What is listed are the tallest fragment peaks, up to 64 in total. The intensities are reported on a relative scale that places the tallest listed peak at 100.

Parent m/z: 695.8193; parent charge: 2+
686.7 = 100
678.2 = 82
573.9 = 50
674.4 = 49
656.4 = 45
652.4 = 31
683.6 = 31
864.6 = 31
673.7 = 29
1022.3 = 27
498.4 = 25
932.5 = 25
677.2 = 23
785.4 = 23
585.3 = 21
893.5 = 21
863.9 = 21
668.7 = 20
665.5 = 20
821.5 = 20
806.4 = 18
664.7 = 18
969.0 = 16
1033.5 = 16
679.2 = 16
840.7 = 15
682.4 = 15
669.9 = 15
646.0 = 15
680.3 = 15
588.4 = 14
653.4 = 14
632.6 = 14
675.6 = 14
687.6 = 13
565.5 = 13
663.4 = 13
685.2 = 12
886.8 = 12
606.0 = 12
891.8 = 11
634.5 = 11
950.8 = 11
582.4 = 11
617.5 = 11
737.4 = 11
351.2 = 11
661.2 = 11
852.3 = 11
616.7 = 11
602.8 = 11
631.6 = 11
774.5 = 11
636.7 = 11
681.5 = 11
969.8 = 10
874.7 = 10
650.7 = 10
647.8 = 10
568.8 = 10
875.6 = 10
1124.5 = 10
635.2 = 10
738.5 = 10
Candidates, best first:
  [Carbamyl]-GQETFEASFFGK 0.85
Mods: carbamylation on the N-terminus | Formula: C63H87N15O21 | Theoretical neutral mass: 1389.6201 Da | Precursor error: +2.8 ppm | Explained intensity: 27% | Backbone bonds with an ion: 8 of 11 | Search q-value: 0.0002 | Protein match: DNA topoisomerase 1 (topA, P39814) | Protein positions: 200-211 | Organism: Bacillus subtilis | Order taken from the database: Q2-E3, F10-K12
Fragment matches: [(351.2, "y3 +FGK"), (498.4, "y4 +F"), (585.3, "y5 +S"), (656.4, "y6 +A"), (785.4, "y7 +E"), (932.5, "y8 +F"), (1033.5, "y9 +T"), (646.0, "y11^2 +QE"), (806.4, "b7"), (893.5, "b8 +S"), (588.4, "b5-H2O"), (686.7, "p-H2O^2")]

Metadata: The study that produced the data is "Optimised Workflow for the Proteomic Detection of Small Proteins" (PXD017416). Organism(s): Bacillus subtilis subsp. subtilis str. 168. Sample conditions: strain: 168 trp+; material: cells; extract: Lys-C digest; method: LTQ Orbitrap Elite, CID. For these spectra the fragmentation method was CID. Fragments were measured at unit resolution, so match them within 0.5 m/z.